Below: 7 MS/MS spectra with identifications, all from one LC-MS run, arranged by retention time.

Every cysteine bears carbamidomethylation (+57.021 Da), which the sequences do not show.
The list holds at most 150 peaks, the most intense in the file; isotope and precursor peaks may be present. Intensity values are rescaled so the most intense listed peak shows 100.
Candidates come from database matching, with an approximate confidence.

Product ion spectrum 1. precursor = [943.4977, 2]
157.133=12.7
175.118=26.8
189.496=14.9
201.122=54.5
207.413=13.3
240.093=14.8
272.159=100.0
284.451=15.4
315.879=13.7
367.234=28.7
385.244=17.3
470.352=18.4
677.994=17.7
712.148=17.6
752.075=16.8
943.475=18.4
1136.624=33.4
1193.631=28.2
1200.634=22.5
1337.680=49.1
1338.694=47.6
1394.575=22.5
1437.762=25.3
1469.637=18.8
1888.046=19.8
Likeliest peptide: TVAIVGSGPAGM[Oxidation]AAAQQLAR picked at isotope +1 (90%)
Mods: oxidation on M12
Calculated monoisotopic mass: 1883.9887 Da
Bond coverage: 4 of 19
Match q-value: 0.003
Source protein: Glutamate synthase [NADPH] small chain (gltD, A0A0K2GGQ9)
Order not shown by the fragments: T1-V2, V5-A19
Fragment matches: 175.118: y_1; 201.122: b_2; 272.159: b_3; 367.234: b_4-H2O; 385.244: b_4; 1193.631: y_13-CH4SO; 1337.680: y_15-CH4SO; 1338.694: y_15-CH4SO iso1

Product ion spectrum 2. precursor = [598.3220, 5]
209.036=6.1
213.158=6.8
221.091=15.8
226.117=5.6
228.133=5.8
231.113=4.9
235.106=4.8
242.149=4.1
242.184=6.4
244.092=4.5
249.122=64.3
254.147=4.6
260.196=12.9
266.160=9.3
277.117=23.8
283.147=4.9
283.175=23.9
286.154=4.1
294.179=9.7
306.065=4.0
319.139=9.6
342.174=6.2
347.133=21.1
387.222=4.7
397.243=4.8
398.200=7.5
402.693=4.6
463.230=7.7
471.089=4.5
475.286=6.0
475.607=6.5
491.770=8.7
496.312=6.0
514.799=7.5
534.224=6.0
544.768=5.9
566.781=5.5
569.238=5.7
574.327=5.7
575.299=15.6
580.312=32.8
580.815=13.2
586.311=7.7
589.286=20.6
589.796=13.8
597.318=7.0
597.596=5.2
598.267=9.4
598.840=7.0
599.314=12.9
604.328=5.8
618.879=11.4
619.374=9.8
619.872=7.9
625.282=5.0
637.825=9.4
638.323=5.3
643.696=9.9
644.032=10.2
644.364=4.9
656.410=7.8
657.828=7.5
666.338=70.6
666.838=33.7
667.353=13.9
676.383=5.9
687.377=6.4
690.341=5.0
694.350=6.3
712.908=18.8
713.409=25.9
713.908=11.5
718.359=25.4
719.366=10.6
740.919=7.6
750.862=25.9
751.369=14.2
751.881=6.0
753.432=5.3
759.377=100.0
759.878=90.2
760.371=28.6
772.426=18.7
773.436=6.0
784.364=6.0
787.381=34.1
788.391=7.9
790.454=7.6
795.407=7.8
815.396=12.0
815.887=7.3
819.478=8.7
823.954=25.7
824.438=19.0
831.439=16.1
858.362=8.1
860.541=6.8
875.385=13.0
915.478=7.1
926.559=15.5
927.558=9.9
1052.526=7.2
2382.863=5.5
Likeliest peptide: LSAM[Oxidation]DLNNLAPGKPVTVVVHKPN[Deamidated]GEEIK (90%)
Mods: oxidation on M4 and deamidation on N23
Calculated monoisotopic mass: 2986.5798 Da
Bond coverage: 10 of 27
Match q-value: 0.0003
Source protein: Aconitate hydratase A (acnA, A0A0K2G845)
Order not shown by the fragments: L1-D5, L6-N8, L9-A10, P11-K13, P14-V19, G24-E26, I27-K28
Fragment matches: 242.184: y_2-H2O; 254.147: b_3-H2O; 260.196: y_2; 534.224: b_5; 575.299: y_5; 643.696: y_18+++; 644.032: y_18+++ iso1; 644.364: y_18+++ iso2; 690.341: y_6; 787.381: y_7; 788.391: y_7 iso1; 823.954: y_15++; 858.362: b_8-NH3; 875.385: b_8; 915.478: y_8; 1052.526: y_9

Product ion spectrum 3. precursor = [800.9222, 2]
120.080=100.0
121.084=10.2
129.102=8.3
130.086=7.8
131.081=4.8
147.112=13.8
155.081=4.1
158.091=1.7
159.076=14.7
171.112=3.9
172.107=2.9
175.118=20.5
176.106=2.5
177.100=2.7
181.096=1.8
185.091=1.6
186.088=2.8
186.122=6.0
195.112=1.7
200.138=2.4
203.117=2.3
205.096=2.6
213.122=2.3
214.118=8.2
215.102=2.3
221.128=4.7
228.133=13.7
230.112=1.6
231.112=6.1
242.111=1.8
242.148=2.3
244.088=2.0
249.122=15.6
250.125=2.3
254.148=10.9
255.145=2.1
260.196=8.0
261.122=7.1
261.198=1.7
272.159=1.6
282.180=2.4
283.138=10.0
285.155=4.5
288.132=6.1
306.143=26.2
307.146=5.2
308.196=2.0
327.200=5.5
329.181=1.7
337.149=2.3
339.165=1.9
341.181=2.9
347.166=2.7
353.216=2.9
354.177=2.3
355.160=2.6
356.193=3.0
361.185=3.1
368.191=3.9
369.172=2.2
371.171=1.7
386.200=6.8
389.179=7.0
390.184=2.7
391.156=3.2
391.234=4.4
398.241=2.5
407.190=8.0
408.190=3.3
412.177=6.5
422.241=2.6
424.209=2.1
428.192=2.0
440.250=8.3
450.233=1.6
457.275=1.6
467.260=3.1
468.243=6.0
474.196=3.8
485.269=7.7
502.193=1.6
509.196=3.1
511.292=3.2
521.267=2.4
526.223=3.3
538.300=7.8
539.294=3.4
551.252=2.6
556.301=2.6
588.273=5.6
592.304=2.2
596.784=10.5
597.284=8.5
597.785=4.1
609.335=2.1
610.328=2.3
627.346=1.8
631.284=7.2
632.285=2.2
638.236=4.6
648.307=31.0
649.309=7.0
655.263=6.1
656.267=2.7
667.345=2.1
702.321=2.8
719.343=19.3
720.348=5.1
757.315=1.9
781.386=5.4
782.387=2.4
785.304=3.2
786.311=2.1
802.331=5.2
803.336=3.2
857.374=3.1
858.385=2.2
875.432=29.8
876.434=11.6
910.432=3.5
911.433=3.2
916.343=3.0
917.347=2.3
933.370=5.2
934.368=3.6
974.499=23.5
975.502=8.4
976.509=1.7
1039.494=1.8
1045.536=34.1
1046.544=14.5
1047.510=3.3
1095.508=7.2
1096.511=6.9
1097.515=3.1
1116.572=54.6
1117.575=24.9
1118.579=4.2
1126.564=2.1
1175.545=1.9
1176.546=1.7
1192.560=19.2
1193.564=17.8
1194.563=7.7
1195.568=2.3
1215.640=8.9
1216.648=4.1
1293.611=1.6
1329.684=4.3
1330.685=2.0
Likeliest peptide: GTLNVAAVK[Formyl]APGFGDR (90%)
Mods: formylation on K9
Calculated monoisotopic mass: 1599.8369 Da
Bond coverage: 12 of 15
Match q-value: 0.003
Source protein: Chaperonin GroEL (groEL, A0A0K2G9S5)
Order not shown by the fragments: G1-T2, G12-F13, G14-D15
Fragment matches: 120.080: imm F; 121.084: imm F iso1; 131.081: a_2; 155.081: internal-PG; 158.091: y_1-NH3; 159.076: b_2; 171.112: internal-VA; 175.118: y_1; 177.100: internal-GF-CO; 186.122: internal-NV-CO; 200.138: internal-LN-CO; 205.096: internal-GF; 214.118: internal-NV; 228.133: internal-LN; 242.148: internal-VAA; 254.148: b_3-H2O; 272.159: b_3; 285.155: internal-NVA; 327.200: internal-LNV; 329.181: internal-TLN; 347.166: y_3; 356.193: internal-NVAA; 368.191: b_4-H2O; 369.172: b_4-NH3; 386.200: b_4; 398.241: internal-LNVA; 457.275: a_5; 467.260: b_5-H2O; 468.243: b_5-NH3; 474.196: internal-PGFGD; 485.269: b_5; 538.300: b_6-H2O; 551.252: y_5; 556.301: b_6; 609.335: b_7-H2O; 627.346: b_7; 631.284: y_6-NH3; 632.285: y_6-NH3 iso1; 648.307: y_6; 649.309: y_6 iso1; 702.321: y_7-NH3; 719.343: y_7; 720.348: y_7 iso1; 875.432: y_8; 876.434: y_8 iso1; 974.499: y_9; 975.502: y_9 iso1; 976.509: y_9 iso2; 1045.536: y_10; 1046.544: y_10 iso1; 1116.572: y_11; 1117.575: y_11 iso1; 1118.579: y_11 iso2; 1215.640: y_12; 1216.648: y_12 iso1; 1329.684: y_13; 1330.685: y_13 iso1

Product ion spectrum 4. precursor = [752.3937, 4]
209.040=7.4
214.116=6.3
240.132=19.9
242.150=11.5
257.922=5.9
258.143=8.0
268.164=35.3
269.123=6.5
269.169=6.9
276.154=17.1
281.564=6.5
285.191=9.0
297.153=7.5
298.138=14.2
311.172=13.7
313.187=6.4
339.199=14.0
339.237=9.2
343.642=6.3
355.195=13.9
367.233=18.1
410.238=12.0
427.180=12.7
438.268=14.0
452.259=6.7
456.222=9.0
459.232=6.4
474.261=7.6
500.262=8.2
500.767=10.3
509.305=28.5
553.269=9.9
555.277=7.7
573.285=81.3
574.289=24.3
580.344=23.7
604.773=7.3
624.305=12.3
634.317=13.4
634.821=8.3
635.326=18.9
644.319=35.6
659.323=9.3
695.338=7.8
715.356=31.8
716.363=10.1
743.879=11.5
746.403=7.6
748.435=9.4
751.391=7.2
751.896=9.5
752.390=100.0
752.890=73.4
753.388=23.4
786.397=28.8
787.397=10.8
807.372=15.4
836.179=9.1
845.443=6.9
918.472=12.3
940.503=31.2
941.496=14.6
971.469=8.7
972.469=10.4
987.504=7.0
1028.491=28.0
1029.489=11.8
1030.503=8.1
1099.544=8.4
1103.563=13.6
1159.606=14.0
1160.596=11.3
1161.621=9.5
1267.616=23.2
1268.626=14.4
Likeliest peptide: GLENKFGVTAAAPVAVAAAPAAGGGAAAAPAEEK picked at isotope +1 (90%)
Mods: none
Calculated monoisotopic mass: 3004.5618 Da
Bond coverage: 11 of 33
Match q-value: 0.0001
Source protein: Multifunctional fusion protein (rplJL, A0A0K2G9H7)
Order not shown by the fragments: G1-V8, T9-A12, P13-A19, P20-A21, G24-A26, P30-E32, E33-K34
Fragment matches: 214.116: internal-AAA; 240.132: internal-AAP; 242.150: internal-AVA; 258.143: y_2-H2O; 268.164: internal-APV; 269.169: internal-APV iso1; 276.154: y_2; 297.153: internal-PAAG; 298.138: internal-PAE; 311.172: internal-AAAP; 313.187: internal-AVAA; 339.199: internal-AAPV; 367.233: internal-PVAV; 427.180: internal-PAEE; 438.268: internal-PVAVA; 500.262: b_10-H2O++; 500.767: b_10-H2O++ iso1; 509.305: internal-PVAVAA; 555.277: y_5-H2O; 573.285: y_5; 574.289: y_5 iso1; 634.317: y_15++; 634.821: y_15++ iso1; 644.319: y_6; 715.356: y_7; 716.363: y_7 iso1; 786.397: y_8; 787.397: y_8 iso1; 845.443: b_8; 971.469: y_11; 972.469: y_11 iso1; 1028.491: y_12; 1029.489: y_12 iso1; 1099.544: y_13; 1159.606: b_12; 1267.616: y_15; 1268.626: y_15 iso1

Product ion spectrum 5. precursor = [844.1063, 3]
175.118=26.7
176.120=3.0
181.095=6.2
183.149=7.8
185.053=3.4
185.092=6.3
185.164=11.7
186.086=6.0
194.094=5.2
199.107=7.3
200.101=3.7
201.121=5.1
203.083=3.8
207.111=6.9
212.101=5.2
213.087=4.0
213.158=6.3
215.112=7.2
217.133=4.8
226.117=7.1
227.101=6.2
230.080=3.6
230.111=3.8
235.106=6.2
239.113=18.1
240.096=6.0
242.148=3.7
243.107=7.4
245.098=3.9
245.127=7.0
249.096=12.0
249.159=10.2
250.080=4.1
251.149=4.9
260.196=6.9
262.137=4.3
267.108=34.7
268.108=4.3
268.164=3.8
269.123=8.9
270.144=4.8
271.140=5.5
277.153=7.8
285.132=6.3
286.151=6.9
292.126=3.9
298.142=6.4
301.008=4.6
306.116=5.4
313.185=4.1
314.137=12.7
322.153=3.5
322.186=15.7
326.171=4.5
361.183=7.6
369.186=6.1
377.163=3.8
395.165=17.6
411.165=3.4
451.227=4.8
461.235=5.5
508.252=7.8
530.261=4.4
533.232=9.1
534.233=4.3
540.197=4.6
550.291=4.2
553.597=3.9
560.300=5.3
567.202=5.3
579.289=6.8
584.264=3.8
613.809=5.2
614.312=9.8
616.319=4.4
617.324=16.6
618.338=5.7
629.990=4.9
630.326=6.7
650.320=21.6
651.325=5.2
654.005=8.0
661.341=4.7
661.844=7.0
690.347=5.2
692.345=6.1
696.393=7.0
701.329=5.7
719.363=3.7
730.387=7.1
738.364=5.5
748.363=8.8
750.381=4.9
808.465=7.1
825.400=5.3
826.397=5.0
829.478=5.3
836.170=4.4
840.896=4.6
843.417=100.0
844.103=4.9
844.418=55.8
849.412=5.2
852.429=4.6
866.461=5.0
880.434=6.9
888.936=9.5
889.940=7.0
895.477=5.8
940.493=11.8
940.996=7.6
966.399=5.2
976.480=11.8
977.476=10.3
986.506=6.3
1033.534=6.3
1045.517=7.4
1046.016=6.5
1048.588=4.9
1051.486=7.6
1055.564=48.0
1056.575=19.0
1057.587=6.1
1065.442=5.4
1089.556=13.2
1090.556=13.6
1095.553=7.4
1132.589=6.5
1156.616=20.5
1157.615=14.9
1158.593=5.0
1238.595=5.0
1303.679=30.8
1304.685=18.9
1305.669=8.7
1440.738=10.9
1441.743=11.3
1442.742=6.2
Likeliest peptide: HEGAIAAPTAGLHFTPEVLAELER picked at isotope +1 (99%)
Mods: none
Calculated monoisotopic mass: 2528.3023 Da
Bond coverage: 13 of 23
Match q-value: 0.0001
Source protein: S-adenosylmethionine:tRNA ribosyltransferase-isomerase (queA, A0A0K2G8N3)
Order not shown by the fragments: H1-E2, G3-A4, P8-G11, P16-E17, V18-L19, A20-E23
Fragment matches: 175.118: y_1; 176.120: y_1 iso1; 212.101: internal-TAG-H2O; 230.111: internal-TAG; 239.113: a_2; 242.148: internal-GAI; 249.096: b_2-H2O; 267.108: b_2; 268.108: b_2 iso1; 270.144: internal-APT; 286.151: y_2-H2O; 306.116: b_3-H2O; 313.185: internal-GAIA; 326.171: internal-PEV; 395.165: b_4; 451.227: b_10-H2O++; 508.252: b_5; 579.289: b_6; 613.809: b_13++; 614.312: b_13++ iso1; 617.324: y_5; 650.320: b_7; 651.325: b_7 iso1; 829.478: y_7; 940.493: y_17++; 940.996: y_17++ iso1; 976.480: b_11; 977.476: b_11 iso1; 1055.564: y_9; 1056.575: y_9 iso1; 1057.587: y_9 iso2; 1089.556: b_12; 1090.556: b_12 iso1; 1156.616: y_10; 1157.615: y_10 iso1; 1303.679: y_11; 1304.685: y_11 iso1; 1440.738: y_12; 1441.743: y_12 iso1; 1442.742: y_12 iso2

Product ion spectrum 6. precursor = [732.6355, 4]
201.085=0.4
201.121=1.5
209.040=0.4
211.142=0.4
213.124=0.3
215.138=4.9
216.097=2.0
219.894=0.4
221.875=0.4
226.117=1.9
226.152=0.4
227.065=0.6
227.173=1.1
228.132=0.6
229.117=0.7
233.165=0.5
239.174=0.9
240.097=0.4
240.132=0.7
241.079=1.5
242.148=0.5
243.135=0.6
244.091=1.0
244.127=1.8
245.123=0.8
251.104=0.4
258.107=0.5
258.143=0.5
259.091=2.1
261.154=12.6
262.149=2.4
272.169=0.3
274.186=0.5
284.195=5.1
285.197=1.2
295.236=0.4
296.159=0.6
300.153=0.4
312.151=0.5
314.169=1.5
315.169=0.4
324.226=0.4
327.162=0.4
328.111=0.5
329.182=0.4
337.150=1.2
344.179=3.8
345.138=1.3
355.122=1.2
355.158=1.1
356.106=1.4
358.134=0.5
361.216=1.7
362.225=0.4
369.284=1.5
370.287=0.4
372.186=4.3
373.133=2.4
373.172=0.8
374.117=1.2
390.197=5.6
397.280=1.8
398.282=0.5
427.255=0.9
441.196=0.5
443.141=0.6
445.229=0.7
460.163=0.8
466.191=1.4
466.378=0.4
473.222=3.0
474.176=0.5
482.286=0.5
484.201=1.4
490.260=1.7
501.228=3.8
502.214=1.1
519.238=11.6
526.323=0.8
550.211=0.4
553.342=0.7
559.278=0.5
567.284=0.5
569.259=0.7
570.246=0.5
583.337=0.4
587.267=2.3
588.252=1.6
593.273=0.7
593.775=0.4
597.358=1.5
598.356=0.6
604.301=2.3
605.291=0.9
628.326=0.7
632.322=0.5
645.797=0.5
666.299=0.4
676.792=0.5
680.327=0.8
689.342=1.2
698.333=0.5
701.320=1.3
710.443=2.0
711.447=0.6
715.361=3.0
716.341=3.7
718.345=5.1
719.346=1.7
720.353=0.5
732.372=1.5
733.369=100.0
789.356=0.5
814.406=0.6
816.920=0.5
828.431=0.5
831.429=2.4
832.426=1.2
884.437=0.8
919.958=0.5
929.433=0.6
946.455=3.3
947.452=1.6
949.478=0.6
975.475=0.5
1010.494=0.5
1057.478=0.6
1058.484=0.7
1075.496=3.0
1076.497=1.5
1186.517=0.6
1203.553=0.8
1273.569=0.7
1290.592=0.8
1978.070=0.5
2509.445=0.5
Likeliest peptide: IGLILEAIAEKEGLSVSQEDLNNEVSR picked at isotope +1 (99%)
Mods: none
Calculated monoisotopic mass: 2925.5295 Da
Bond coverage: 13 of 26
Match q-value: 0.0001
Source protein: Trigger factor (tig, A0A0K2G6S9)
Order not shown by the fragments: I1-L3, L5-A7, I8-V16, S26-R27
Fragment matches: 240.132: internal-GLS-H2O; 245.123: y_2-NH3; 258.143: internal-GLS; 262.149: y_2; 284.195: b_3; 285.197: b_3 iso1; 296.159: internal-LEA-H2O; 300.153: internal-EGL; 314.169: internal-LEA; 329.182: internal-AEK; 345.138: internal-SQE; 355.122: internal-QED-H2O; 358.134: internal-NNE; 361.216: y_3; 369.284: a_4; 370.287: a_4 iso1; 373.133: internal-QED; 397.280: b_4; 398.282: b_4 iso1; 427.255: internal-ILEA; 460.163: internal-SQED; 490.260: y_4; 593.273: y_10-H2O++; 593.775: y_10-H2O++ iso1; 604.301: y_5; 645.797: y_11++; 701.320: y_6-NH3; 710.443: b_7; 711.447: b_7 iso1; 718.345: y_6; 719.346: y_6 iso1; 720.353: y_6 iso2; 814.406: y_7-NH3; 831.429: y_7; 832.426: y_7 iso1; 929.433: y_8-NH3; 946.455: y_8; 947.452: y_8 iso1; 1057.478: y_9-H2O; 1058.484: y_9-H2O iso1; 1075.496: y_9; 1076.497: y_9 iso1; 1186.517: y_10-NH3; 1203.553: y_10; 1273.569: y_11-NH3; 1290.592: y_11

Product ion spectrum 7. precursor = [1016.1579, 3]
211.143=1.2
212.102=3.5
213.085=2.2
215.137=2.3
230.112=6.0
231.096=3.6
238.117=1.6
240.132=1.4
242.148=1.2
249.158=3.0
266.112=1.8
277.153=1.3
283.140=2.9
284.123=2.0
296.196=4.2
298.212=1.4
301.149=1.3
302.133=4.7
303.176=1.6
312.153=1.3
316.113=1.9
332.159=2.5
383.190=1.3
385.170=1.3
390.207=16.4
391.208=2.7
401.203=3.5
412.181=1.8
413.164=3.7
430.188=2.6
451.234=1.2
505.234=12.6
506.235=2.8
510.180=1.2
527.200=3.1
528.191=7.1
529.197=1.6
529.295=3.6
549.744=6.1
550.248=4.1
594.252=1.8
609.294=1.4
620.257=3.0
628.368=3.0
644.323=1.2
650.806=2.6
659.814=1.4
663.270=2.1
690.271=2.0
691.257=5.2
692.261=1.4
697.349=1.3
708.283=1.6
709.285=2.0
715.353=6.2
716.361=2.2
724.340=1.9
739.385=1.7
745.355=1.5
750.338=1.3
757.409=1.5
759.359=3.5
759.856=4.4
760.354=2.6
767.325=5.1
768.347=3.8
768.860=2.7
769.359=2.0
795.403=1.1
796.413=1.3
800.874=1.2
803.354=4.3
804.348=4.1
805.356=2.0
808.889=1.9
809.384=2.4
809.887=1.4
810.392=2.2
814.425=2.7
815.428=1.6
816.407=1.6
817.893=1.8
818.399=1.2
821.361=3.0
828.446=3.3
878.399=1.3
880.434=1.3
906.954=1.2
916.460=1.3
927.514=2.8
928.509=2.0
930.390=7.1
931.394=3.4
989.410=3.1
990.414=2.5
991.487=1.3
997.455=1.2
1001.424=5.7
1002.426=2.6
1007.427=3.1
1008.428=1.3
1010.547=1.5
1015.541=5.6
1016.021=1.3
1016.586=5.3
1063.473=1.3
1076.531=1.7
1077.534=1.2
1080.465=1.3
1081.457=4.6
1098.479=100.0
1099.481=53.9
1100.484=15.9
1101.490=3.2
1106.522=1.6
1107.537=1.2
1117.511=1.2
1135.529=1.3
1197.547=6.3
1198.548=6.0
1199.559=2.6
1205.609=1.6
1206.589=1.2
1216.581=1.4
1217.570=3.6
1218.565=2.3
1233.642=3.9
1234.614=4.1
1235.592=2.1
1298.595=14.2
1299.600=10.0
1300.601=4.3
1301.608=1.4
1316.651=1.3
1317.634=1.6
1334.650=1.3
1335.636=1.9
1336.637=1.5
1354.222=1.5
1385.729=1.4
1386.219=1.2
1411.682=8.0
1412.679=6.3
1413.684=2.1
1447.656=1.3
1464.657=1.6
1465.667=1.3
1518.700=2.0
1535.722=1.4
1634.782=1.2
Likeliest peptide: QTAEDYLGEKVTEAVITVPAYFDDSQR picked at isotope +1 (99%)
Mods: none
Calculated monoisotopic mass: 3044.4615 Da
Bond coverage: 20 of 26
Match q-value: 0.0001
Source protein: Chaperone protein DnaK (dnaK, A0A0K2GDF1)
Order not shown by the fragments: Q1-T2, D5-Y6, G8-E9, V11-T12, E13-A14, Q26-R27
Fragment matches: 212.102: b_2-H2O; 213.085: b_2-NH3; 215.137: internal-IT; 230.112: b_2; 231.096: internal-TE; 249.158: internal-YL-CO; 277.153: internal-YL; 283.140: b_3-H2O; 284.123: b_3-NH3; 301.149: b_3; 302.133: internal-TAE; 303.176: y_2; 316.113: internal-AED; 332.159: internal-PAY; 390.207: y_3; 391.208: y_3 iso1; 401.203: internal-VTEA; 412.181: b_4-H2O; 413.164: b_4-NH3; 430.188: b_4; 505.234: y_4; 506.235: y_4 iso1; 527.200: b_5-H2O; 528.191: b_5-NH3; 529.197: b_5-NH3 iso1; 549.744: y_9++; 550.248: y_9++ iso1; 594.252: internal-PAYFD; 620.257: y_5; 659.814: b_12-NH3++; 690.271: b_6-H2O; 691.257: b_6-NH3; 692.261: b_6-NH3 iso1; 708.283: b_6; 709.285: b_6 iso1; 759.359: b_14-H2O++; 759.856: b_14-NH3++; 760.354: b_14-NH3++ iso1; 767.325: y_6; 803.354: b_7-H2O; 808.889: b_15-H2O++; 809.384: b_15-NH3++; 809.887: b_15-NH3++ iso1; 810.392: b_15-NH3++ iso2; 817.893: b_15++; 818.399: b_15++ iso1; 821.361: b_7; 930.390: y_7; 931.394: y_7 iso1; 989.410: b_9-H2O; 990.414: b_9-H2O iso1; 1001.424: y_8; 1002.426: y_8 iso1; 1007.427: b_9; 1008.428: b_9 iso1; 1080.465: y_9-H2O; 1081.457: y_9-NH3; 1098.479: y_9; 1099.481: y_9 iso1; 1100.484: y_9 iso2; 1101.490: y_9 iso3; 1117.511: b_10-H2O; 1135.529: b_10; 1197.547: y_10; 1198.548: y_10 iso1; 1199.559: y_10 iso2; 1216.581: b_11-H2O; 1217.570: b_11-NH3; 1218.565: b_11-NH3 iso1; 1298.595: y_11; 1299.600: y_11 iso1; 1300.601: y_11 iso2; 1301.608: y_11 iso3; 1317.634: b_12-H2O; 1335.636: b_12; 1336.637: b_12 iso1; 1411.682: y_12; 1412.679: y_12 iso1; 1413.684: y_12 iso2; 1447.656: b_13-NH3; 1518.700: b_14-NH3; 1535.722: b_14; 1634.782: b_15

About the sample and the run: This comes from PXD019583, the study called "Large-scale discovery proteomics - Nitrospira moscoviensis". Biological source: Nitrospira moscoviensis. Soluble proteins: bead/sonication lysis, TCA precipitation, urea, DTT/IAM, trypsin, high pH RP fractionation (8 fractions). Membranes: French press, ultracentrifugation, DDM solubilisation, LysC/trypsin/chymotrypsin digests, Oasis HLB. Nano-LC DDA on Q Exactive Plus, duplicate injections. Experimental condition: run type: fraction series; strain: M-1; genome: NZ_CP011801.1; material: cells; medium: NOB mineral salts medium with nitrite; setting: membrane bioreactor, steady state; extract: soluble protein fraction, high pH reversed-phase fractionated; fraction: high pH fraction 6. Proteins were subjected to digestion with trypsin.